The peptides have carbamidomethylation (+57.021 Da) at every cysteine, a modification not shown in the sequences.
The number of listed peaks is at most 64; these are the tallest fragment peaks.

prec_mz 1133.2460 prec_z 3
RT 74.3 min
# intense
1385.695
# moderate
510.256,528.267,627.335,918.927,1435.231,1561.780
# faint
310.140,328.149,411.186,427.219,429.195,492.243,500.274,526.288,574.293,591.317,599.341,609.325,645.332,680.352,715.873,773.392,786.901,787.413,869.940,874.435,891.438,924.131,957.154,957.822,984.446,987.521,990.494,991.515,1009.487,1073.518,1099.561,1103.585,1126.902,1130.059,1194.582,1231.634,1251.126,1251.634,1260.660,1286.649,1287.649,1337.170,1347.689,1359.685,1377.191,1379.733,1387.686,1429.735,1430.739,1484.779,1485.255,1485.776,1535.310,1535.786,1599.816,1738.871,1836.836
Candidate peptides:
  TPETVVPTALELQPSTSTDRPVTSEPTSQATR via the M+1 peak (prob. 0.90)
Monoisotopic mass: 3395.7056 Da | Bond coverage: 13 of 31 | Measured neutral mass: 3396.716 Da (M+1 peak) | Order not fixed by the main ion series: T1-P2, P14-D19, R20-R32
Peak identities:
310.140 → b3-H2O
328.149 → b3
411.186 → b4-H2O
427.219 → internal PETV
429.195 → b4
500.274 → a5
510.256 → b5-H2O
526.288 → internal PETVV
528.267 → b5
599.341 → a6
609.325 → b6-H2O
627.335 → b6
645.332 → y6-H2O
1009.487 → y19²⁺
1073.518 → y20²⁺
1126.902 → prec-H2O³⁺
1130.059 → y21²⁺
1194.582 → y22²⁺
1251.126 → y23²⁺
1251.634 → y23²⁺+i
1286.649 → y24²⁺
1337.170 → y25²⁺
1377.191 → y26-NH3²⁺
1379.733 → b13
1385.695 → y26²⁺
1429.735 → y13
1430.739 → y13+i
1435.231 → y27²⁺
1484.779 → y28²⁺
1535.310 → y29²⁺
1599.816 → y30²⁺

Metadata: In terms of species, the sample is from Homo sapiens. The sample: strain: U2OS; treatment: hydroxyurea; time: 24 h; extract: His10-SUMO-2 conjugate purification (denaturing). Proteolysis: trypsin. Tandem mass spectra were obtained by HCD.